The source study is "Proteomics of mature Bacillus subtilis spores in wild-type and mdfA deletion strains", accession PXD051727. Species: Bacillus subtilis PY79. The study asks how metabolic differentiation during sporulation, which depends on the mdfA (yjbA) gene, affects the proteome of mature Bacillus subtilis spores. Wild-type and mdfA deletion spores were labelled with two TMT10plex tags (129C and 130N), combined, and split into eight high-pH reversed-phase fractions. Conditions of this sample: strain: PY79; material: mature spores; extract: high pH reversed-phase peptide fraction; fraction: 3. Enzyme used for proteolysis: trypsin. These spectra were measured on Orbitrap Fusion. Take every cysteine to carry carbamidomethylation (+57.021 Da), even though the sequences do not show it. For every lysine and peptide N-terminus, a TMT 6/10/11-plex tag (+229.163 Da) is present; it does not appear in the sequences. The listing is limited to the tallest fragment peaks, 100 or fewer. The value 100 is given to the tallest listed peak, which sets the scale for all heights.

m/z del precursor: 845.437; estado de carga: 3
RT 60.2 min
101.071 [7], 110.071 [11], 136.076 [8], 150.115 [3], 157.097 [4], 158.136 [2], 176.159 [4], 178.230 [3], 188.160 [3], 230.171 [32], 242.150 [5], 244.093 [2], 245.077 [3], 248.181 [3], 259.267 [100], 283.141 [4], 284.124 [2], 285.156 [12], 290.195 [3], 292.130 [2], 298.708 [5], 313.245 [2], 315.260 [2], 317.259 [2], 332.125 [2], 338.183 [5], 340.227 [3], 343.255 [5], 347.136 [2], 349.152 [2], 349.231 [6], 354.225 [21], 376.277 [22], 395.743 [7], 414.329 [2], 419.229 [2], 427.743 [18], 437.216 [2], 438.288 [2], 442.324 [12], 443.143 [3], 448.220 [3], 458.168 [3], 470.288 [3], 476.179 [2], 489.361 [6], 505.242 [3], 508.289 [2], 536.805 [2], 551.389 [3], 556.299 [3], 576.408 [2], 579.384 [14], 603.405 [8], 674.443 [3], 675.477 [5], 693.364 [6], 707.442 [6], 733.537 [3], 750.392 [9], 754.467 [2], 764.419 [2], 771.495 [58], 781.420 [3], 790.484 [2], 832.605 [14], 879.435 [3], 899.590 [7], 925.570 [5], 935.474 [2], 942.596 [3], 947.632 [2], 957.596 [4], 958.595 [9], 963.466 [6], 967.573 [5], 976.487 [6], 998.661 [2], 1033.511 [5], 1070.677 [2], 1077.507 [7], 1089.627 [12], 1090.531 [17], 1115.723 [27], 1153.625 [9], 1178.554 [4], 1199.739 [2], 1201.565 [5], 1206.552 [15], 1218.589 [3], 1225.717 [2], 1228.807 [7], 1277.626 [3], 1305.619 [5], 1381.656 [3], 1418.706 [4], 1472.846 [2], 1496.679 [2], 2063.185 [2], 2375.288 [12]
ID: LVHQM[Oxidation]LADYQGGPEGGQGYLR [0.90]
Calculated mass: 2533.2586 Da; Protein: Uncharacterized protein YvnB (yvnB, O34986); Location: 1136-1156; Taxon: Bacillus subtilis; Neutral mass: 2533.289 Da
Ion assignments: 101.071 (imm(Q)), 110.071 (imm(H)), 136.076 (imm(Y)), 230.171 (intact tag), 244.093 (int EGG), 284.124 (int GPE), 290.195 (b3^2), 315.260 (a1), 343.255 (b1), 349.152 (int YQG), 354.225 (b4^2), 414.329 (a2), 419.229 (b5-NH3^2), 427.743 (b5^2), 442.324 (b2), 508.289 (y4), 551.389 (a3), 579.384 (b3), 693.364 (y6), 707.442 (b4), 750.392 (y7), 790.484 (b5-CH4SO), 879.435 (y8), 976.487 (y9), 1033.511 (y10), 1089.627 (b8-CH4SO), 1090.531 (y11), 1153.625 (b8), 1201.565 (y12-NH3), 1218.589 (y12), 1381.656 (y13), 1496.679 (y14)